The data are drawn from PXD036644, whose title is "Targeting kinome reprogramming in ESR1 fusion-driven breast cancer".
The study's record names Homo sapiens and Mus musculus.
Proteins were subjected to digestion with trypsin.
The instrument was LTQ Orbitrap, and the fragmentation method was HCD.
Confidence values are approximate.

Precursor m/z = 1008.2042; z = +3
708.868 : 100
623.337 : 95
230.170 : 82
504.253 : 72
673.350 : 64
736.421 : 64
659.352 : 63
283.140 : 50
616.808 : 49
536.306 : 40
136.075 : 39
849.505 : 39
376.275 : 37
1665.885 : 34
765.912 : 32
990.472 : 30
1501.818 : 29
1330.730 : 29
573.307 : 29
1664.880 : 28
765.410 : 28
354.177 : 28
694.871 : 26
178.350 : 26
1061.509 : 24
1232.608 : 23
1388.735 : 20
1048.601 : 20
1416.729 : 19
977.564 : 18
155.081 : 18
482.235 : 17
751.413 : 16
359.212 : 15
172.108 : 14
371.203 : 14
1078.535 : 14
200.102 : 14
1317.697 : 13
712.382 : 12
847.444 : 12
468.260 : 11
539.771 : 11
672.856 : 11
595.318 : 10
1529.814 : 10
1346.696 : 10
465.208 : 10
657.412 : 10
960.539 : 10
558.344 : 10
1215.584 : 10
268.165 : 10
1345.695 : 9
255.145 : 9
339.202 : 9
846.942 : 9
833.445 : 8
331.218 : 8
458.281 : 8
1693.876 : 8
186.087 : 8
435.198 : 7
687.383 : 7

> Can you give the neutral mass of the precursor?
Multiplying (m/z − 1.00728) by 3 gives a neutral mass of 3021.591 Da.

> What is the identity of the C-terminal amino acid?
Lysine, symbol K.

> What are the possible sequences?
1) [+229.1629]-EVDRYDAPGIALYPGQAQLLSC[+57.0215]K[+229.1629] - 99%

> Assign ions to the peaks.
b11^2: 708.868
y3: 623.337
tag ion: 230.170
b6^2: 504.253
b10^2: 673.350
y4: 736.421
int(PGQ): 283.140
b9^2: 616.808
y2: 536.306
immonium Y: 136.075
y5: 849.505
y1: 376.275
b12^2 iso1: 765.912
b6-NH3: 990.472
a12: 1501.818
y10: 1330.730
b3: 573.307
b12^2: 765.410
int(PGQA): 354.177
b7-NH3: 1061.509
b9: 1232.608
a11: 1388.735
y7: 1048.601
b11: 1416.729
y6: 977.564
int(PG): 155.081
int(PGQAQ): 482.235
b1: 359.212
int(QA-CO): 172.108
int(VDR): 371.203
b7: 1078.535
int(QA): 200.102
a10: 1317.697
b4-NH3: 712.382
b13^2 iso1: 847.444
b7^2: 539.771
int(PGQAQL): 595.318
b12: 1529.814
b10 iso1: 1346.696
y6-NH3: 960.539
b9-NH3: 1215.584
int(PGI): 268.165
b10: 1345.695
int(APGI): 339.202
b13^2: 846.942
a1: 331.218
b2: 458.281
int(GQ): 186.087
int(DRY): 435.198